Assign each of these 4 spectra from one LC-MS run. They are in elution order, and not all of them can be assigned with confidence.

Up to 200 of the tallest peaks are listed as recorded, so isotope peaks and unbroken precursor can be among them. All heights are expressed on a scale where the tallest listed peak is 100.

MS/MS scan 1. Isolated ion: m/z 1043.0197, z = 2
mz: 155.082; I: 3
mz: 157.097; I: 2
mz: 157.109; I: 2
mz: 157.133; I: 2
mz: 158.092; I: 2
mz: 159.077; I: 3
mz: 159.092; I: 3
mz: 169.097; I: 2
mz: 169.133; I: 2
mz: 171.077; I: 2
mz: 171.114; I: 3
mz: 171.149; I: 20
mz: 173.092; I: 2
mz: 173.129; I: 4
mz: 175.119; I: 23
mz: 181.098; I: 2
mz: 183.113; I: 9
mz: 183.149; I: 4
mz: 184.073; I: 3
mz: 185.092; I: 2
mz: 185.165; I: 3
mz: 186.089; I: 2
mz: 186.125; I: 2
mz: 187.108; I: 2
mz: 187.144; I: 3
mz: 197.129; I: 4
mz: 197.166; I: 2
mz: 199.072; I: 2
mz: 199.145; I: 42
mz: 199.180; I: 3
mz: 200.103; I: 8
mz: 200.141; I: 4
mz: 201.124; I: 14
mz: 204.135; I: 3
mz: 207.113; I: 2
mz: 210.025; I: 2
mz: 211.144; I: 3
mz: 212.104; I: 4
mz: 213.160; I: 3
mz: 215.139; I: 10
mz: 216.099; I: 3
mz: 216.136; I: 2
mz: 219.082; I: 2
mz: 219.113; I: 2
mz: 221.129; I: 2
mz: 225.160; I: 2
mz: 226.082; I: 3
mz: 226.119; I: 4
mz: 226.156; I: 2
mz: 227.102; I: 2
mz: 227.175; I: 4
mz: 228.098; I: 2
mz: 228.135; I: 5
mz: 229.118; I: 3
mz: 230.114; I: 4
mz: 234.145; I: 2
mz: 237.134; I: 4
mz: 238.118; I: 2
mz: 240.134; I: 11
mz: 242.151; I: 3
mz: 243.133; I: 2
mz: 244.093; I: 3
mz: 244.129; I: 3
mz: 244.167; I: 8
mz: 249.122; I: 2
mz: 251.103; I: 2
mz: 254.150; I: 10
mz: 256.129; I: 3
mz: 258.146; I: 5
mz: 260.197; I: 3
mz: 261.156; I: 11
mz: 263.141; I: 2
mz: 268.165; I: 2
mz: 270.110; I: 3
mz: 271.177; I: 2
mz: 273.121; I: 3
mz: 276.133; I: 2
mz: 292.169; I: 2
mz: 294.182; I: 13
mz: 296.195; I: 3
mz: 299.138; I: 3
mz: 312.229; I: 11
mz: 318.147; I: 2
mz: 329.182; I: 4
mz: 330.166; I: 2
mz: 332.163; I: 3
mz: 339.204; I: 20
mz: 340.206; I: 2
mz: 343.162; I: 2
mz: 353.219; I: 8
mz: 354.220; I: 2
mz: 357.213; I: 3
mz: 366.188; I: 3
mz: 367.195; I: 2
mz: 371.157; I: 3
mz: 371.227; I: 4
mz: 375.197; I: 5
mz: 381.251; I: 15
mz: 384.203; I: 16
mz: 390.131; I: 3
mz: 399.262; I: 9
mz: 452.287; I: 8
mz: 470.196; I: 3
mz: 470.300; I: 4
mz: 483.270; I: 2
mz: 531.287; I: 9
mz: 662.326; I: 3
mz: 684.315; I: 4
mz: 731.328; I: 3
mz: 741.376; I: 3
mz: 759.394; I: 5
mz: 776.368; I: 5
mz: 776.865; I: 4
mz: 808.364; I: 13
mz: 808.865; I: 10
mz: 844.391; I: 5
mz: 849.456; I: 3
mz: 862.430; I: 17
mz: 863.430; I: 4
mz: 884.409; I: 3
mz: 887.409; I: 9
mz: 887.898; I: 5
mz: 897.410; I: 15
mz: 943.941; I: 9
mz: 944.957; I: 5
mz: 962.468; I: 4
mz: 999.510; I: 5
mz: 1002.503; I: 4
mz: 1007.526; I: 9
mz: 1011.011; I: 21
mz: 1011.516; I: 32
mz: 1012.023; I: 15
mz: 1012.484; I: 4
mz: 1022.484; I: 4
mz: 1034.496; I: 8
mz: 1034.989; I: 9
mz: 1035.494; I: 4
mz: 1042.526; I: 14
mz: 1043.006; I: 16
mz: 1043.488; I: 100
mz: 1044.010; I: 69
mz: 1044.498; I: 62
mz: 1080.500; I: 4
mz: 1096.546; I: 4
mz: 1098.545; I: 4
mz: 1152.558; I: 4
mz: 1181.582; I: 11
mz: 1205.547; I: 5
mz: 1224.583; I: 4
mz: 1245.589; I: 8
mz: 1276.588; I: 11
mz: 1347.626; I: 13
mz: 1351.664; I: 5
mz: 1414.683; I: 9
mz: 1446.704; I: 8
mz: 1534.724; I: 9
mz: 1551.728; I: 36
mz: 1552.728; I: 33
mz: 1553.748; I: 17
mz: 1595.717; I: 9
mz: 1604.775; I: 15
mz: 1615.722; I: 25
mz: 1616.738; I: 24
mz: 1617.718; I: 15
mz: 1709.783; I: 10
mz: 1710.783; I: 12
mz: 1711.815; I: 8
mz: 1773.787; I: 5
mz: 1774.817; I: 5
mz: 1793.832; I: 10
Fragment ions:
171.15	a2
199.15	b2
238.12	internal SAP-H2O
244.13	y2-NH3
256.13	internal SAP
261.16	y2
312.23	b3
343.16	internal SAPS
371.23	internal VISA
375.20	y3
381.25	b4-H2O
399.26	b4
452.29	b5-H2O
470.30	b5
531.29	y5
776.37	y15-CH4SO++
776.87	y15-CH4SO++ iso1
808.36	y15++
808.87	y15++ iso1
862.43	b9
863.43	b9 iso1
887.41	y17++
943.94	y18++
1011.01	precursor-CH4SO++
1011.52	precursor-CH4SO++ iso1
1012.02	precursor-CH4SO++ iso2
1034.50	precursor-NH3++
1043.01	precursor++
1152.56	y10
1551.73	y15-CH4SO
1552.73	y15-CH4SO iso1
1615.72	y15
1616.74	y15 iso1
1773.79	y17
Match: VVISAPSADAPMFVM[+15.9949]GVNNK + a sodium ion in place of a proton (+21.982 Da) (site open)
Confidence in the match: unlikely, 20%
Other contenders: VVISAPSADAPM[+15.9949]FVMGVNNK and a sodium ion in place of a proton (+21.982 Da), position not fixed by the fragments (unlikely, 20%)
The site of the modification is ambiguous.
Neutral mass: 2084.025 Da

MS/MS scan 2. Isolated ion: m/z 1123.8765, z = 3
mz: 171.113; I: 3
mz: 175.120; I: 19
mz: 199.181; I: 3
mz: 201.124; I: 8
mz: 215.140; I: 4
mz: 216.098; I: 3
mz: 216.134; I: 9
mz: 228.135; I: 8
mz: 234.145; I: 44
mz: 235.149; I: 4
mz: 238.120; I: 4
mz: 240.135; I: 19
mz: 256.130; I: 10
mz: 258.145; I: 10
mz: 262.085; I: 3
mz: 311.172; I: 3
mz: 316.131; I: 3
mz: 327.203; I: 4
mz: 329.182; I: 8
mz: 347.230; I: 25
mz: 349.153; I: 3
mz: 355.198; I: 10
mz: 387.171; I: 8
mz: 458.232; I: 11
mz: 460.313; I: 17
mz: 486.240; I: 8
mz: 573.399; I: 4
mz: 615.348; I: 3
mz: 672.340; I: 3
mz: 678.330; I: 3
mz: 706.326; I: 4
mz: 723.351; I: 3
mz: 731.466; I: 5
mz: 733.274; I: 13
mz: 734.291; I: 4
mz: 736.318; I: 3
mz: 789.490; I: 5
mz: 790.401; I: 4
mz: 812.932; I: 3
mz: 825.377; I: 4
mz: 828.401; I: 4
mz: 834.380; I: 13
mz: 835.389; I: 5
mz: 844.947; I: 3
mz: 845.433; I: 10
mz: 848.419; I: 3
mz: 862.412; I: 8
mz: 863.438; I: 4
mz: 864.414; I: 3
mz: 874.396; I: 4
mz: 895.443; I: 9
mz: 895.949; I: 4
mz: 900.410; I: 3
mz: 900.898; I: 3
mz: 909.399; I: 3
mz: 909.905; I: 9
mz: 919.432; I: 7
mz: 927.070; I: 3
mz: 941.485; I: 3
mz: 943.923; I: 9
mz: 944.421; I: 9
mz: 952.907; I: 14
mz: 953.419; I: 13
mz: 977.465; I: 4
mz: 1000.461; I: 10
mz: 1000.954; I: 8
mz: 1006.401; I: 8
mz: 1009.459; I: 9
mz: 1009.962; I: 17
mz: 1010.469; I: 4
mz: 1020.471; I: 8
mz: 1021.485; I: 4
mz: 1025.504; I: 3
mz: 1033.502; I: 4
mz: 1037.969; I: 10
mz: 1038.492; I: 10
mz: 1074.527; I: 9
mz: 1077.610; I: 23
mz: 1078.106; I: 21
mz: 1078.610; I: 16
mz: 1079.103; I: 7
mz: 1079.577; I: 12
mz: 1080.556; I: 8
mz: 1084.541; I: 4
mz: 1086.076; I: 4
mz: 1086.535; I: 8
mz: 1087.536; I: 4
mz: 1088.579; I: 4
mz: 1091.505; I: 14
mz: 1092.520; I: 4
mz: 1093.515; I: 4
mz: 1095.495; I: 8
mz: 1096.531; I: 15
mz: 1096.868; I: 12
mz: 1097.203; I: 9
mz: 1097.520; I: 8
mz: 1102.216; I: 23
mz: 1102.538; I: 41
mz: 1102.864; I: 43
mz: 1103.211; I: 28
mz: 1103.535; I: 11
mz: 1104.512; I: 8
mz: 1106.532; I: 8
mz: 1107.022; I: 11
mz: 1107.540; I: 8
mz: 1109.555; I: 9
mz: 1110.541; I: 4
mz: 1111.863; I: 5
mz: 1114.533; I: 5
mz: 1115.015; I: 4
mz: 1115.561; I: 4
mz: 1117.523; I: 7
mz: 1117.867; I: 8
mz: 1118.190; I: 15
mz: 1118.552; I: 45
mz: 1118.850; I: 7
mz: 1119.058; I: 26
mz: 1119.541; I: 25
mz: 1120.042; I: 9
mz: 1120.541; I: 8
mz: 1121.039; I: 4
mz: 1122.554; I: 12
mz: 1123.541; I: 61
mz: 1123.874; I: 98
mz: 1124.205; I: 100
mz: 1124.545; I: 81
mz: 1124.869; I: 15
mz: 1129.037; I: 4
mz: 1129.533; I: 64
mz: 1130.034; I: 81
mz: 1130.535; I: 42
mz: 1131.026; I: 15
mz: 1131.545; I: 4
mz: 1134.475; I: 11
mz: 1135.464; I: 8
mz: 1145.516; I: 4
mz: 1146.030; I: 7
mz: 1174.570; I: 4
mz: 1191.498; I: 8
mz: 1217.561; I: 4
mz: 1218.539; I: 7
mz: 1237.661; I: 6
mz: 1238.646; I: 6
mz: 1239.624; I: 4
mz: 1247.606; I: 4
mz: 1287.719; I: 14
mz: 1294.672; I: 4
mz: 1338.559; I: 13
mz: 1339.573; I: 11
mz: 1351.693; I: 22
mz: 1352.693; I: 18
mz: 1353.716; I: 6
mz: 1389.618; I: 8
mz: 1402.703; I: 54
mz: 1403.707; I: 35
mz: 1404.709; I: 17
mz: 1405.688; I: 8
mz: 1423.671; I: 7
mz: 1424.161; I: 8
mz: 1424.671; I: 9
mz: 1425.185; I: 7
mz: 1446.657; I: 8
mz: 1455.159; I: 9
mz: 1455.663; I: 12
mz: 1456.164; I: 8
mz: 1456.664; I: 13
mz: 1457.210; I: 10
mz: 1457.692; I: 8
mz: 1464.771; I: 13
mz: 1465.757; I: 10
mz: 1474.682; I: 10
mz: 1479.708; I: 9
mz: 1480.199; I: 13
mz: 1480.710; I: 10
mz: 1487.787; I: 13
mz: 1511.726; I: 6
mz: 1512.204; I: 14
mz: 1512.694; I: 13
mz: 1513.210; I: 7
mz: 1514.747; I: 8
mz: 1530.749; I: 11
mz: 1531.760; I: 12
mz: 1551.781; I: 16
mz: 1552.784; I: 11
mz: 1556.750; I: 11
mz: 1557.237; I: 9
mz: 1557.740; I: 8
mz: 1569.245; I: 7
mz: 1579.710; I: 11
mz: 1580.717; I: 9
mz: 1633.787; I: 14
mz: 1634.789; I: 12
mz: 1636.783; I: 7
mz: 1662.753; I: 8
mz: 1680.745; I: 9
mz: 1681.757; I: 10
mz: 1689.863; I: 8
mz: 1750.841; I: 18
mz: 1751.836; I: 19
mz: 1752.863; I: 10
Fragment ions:
216.13	y2-H2O
234.15	y2
235.15	y2 iso1
347.23	y3
460.31	y4
573.40	y5
731.47	y7
812.93	y18-CH4SO++
844.95	y18++
909.40	b15++
909.91	b15++ iso1
952.91	b16++
1009.46	b17++
1009.96	b17++ iso1
1010.47	b17++ iso2
1037.97	b18++
1079.58	y11
1117.52	precursor-H2O+++
1117.87	precursor-H2O+++ iso1
1145.52	b21++
1237.66	y13
1294.67	y14
1351.69	y15
1352.69	y15 iso1
1464.77	y16
1512.20	y29++
1512.69	y29++ iso1
1551.78	y17
1552.78	y17 iso1
Match: ESEQC[+57.0215]EC[+57.0215]LQGFQIAHSLGGGTGSGM[+15.9949]GTLLISK via the M+1 peak
Confidence in the match: probable, 85%
Formula: C139H226N40O51S3 | Neutral mass: 3368.608 Da (M+1 peak)

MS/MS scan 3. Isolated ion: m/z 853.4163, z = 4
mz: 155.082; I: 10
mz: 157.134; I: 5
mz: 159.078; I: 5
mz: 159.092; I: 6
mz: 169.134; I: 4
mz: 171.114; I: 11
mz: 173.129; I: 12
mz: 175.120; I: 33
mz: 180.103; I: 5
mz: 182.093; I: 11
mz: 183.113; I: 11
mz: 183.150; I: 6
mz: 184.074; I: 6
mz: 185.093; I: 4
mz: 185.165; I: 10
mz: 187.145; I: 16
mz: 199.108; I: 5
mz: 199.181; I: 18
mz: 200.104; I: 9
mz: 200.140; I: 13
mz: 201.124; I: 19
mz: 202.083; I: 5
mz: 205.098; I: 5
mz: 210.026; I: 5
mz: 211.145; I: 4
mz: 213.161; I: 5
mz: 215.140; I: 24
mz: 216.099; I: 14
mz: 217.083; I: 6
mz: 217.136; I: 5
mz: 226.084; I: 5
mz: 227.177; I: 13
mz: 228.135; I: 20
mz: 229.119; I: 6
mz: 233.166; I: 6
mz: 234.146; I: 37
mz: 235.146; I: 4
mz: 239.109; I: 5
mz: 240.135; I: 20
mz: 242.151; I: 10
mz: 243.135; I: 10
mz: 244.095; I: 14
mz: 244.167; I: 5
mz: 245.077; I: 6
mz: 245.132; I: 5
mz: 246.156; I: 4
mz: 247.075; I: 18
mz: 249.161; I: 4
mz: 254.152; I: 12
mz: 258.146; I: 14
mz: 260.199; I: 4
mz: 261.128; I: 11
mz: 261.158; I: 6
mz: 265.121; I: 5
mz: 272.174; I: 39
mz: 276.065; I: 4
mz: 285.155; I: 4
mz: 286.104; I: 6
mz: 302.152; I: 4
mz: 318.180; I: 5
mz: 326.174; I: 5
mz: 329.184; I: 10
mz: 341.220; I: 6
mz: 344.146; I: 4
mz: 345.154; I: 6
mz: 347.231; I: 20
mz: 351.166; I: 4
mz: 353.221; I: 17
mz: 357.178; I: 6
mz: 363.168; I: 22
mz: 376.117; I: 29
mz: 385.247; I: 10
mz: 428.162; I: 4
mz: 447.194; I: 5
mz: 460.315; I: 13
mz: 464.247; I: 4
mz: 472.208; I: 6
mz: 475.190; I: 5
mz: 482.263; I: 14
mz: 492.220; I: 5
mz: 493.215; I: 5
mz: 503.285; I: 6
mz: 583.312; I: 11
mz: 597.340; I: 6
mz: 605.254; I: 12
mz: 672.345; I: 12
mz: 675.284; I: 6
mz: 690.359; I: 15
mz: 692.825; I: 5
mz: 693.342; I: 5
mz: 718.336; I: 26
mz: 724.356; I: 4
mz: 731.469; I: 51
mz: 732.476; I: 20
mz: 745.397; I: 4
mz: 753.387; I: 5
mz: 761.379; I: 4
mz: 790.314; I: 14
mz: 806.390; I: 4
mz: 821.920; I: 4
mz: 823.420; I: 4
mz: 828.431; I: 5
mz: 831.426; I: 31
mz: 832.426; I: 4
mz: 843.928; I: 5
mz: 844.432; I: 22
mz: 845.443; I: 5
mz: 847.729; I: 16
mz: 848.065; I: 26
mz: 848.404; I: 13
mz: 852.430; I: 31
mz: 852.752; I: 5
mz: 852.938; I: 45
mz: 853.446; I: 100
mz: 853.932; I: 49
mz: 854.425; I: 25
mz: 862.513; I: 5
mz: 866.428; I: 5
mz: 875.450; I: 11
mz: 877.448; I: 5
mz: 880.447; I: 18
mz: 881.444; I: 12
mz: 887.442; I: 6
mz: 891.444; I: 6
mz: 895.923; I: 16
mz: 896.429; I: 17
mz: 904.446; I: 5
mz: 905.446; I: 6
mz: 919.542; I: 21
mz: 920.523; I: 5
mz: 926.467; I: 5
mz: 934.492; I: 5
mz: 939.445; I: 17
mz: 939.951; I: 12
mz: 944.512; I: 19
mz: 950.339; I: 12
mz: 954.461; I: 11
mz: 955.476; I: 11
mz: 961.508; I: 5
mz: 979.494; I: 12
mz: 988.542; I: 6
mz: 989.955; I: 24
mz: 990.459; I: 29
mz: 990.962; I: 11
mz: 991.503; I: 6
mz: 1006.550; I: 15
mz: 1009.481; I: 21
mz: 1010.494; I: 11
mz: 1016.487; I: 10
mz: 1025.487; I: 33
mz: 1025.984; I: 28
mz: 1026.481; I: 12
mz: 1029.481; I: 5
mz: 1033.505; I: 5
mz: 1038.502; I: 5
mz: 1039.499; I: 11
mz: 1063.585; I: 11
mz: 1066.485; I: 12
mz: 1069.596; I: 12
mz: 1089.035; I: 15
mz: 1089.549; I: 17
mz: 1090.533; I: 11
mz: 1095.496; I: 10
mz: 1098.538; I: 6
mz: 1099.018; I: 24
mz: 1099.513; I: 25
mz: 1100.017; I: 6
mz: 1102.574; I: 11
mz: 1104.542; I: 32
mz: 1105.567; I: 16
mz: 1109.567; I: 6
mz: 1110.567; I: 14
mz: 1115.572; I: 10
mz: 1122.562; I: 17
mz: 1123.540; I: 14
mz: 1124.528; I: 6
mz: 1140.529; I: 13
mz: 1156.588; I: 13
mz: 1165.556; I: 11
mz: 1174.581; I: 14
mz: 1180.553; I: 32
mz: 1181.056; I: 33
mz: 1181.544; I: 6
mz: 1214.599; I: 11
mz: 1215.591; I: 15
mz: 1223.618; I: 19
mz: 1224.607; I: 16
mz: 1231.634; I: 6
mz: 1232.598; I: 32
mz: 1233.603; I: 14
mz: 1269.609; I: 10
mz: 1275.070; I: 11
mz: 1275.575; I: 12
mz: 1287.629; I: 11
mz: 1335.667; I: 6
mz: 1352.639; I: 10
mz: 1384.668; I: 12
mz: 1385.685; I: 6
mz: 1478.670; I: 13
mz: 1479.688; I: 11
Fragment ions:
234.15	y2
240.14	b2-H2O
258.15	b2
329.18	b3
347.23	y3
460.32	y4
675.28	b6
731.47	y7
732.48	y7 iso1
790.31	b7
828.43	y18-NH3++
862.51	y8
950.34	b8
1063.59	y11
1066.49	b19++
Match: KEAEGC[+57.0215]DC[+57.0215]LQGFQLTHSLGGGTGSGMGTLLISK via the M+1 peak
Confidence in the match: likely, 75%
Other contenders: KEAEGC[+57.0215]DC[+57.0215]LQGFQ[+0.9840]LTHSLGGGTGSGMGTLLISK (unlikely, 5%)
The 1 Da shift has two readings: isotope or deamidation.
Neutral mass: 3409.636 Da (M+1 peak)

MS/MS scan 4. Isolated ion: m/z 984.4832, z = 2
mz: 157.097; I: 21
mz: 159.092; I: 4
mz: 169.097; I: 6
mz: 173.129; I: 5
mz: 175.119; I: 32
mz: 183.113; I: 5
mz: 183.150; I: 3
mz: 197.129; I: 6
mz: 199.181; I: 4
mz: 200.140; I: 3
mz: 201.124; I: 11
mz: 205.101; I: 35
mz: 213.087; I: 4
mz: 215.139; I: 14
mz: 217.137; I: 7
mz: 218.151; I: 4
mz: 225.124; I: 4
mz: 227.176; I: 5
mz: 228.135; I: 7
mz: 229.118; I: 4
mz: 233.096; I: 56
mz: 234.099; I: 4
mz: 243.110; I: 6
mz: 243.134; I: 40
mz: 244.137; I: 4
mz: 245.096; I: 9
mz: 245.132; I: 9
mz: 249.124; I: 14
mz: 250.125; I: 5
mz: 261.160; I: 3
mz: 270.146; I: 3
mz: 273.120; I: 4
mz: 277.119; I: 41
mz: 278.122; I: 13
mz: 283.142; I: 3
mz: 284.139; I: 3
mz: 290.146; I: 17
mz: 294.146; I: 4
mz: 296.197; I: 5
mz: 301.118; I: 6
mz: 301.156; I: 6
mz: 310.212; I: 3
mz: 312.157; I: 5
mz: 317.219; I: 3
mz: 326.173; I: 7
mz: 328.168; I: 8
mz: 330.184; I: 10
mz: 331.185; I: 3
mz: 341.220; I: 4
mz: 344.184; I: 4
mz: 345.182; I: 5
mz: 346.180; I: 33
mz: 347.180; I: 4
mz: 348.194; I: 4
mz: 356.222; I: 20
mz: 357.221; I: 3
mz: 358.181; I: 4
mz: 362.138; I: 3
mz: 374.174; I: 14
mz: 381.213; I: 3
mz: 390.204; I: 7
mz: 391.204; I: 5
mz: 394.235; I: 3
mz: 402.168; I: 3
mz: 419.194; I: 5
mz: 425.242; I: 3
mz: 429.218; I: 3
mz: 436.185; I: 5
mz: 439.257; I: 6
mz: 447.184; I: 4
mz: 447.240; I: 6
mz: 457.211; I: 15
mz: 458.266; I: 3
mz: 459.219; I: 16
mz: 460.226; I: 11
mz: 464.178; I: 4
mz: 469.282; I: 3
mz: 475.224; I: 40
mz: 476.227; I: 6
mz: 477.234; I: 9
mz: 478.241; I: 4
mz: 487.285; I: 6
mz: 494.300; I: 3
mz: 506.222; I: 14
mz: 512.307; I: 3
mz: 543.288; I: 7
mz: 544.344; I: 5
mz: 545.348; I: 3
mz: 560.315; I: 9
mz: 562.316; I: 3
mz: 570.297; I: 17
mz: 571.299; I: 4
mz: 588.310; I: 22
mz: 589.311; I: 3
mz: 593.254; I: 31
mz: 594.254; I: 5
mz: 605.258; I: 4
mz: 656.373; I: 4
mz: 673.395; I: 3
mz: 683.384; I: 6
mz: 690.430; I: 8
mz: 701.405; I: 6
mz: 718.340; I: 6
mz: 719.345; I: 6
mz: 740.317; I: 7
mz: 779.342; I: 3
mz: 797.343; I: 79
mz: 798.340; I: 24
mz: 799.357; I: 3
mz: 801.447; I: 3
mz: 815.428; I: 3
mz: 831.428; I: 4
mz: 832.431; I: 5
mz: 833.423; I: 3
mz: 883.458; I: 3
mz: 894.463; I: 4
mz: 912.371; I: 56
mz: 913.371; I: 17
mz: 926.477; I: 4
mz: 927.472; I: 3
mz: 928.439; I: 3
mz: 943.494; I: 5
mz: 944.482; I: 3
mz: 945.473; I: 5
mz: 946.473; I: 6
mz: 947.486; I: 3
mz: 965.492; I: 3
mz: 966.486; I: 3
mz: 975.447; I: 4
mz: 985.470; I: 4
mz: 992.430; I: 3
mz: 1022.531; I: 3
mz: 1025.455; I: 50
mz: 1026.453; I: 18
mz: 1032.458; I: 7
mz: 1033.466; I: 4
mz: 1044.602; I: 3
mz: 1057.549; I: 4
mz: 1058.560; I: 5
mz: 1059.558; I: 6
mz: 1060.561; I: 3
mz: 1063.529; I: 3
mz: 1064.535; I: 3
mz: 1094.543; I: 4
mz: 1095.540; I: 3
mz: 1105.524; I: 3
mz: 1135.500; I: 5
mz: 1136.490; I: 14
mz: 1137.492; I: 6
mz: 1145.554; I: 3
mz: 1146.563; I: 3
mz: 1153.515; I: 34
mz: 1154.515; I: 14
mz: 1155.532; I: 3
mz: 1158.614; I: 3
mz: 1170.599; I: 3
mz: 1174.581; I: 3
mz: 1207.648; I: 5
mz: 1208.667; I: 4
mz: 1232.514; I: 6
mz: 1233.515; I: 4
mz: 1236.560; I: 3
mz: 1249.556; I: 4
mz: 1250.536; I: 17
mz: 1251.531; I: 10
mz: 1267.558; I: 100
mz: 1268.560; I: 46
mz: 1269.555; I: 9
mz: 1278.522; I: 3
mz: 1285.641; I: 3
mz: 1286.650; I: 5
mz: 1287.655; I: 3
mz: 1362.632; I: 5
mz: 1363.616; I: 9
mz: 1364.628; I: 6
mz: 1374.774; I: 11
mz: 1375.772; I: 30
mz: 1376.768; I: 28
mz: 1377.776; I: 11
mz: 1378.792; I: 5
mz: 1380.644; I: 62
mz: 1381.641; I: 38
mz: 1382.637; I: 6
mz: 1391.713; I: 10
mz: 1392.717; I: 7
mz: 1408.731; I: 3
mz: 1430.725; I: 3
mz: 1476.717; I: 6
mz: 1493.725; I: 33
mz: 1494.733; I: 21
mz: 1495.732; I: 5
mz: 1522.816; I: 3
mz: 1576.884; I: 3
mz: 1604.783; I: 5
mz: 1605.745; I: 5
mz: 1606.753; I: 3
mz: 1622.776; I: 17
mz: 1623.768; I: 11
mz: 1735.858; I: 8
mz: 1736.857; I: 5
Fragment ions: -
Match: unknown
Neutral mass: 1966.952 Da

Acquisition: The proteins were cleaved with trypsin. The mass spectrometer was Q Exactive.